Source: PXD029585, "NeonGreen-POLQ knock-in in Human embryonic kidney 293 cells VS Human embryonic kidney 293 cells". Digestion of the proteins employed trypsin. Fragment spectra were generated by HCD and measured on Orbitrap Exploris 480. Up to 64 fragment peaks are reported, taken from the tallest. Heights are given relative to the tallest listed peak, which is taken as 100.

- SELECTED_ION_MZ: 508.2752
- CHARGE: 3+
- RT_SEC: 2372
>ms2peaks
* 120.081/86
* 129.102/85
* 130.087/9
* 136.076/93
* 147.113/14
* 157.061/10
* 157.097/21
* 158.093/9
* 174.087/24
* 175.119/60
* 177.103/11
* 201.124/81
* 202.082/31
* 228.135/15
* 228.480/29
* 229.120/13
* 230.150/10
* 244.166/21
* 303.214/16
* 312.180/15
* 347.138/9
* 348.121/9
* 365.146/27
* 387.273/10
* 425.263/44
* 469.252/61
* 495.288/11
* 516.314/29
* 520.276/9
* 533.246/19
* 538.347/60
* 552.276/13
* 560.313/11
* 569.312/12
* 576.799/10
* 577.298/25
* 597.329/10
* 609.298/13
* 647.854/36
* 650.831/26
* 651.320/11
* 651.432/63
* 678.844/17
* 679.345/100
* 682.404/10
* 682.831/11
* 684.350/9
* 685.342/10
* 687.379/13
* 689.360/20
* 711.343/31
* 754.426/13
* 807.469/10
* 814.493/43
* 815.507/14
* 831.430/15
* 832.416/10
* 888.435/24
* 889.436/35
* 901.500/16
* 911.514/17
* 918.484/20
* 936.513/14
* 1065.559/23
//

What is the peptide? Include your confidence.
1) DITKEEYKEIVR (0.95)

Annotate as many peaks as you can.
Y immonium (136.076); y(1)-NH3+ (158.093); y(1)+ (175.119); a(2)+ (201.124); b(2)+ (229.120); y(3)+ (387.273); y(4)+ (516.314); y(9)++ (597.329); y(10)++ (647.854); y(6)+ (807.469); y(7)+ (936.513); y(8)+ (1065.559)
Looks chimeric with: NSYLILHR, 2+, precursor 508.29. Ions: b(2)+ (202.082); y(2)+ (312.180); b(3)+ (365.146); y(3)+ (425.263); y(4)+ (538.347); y(5)+ (651.432); y(6)+ (814.493)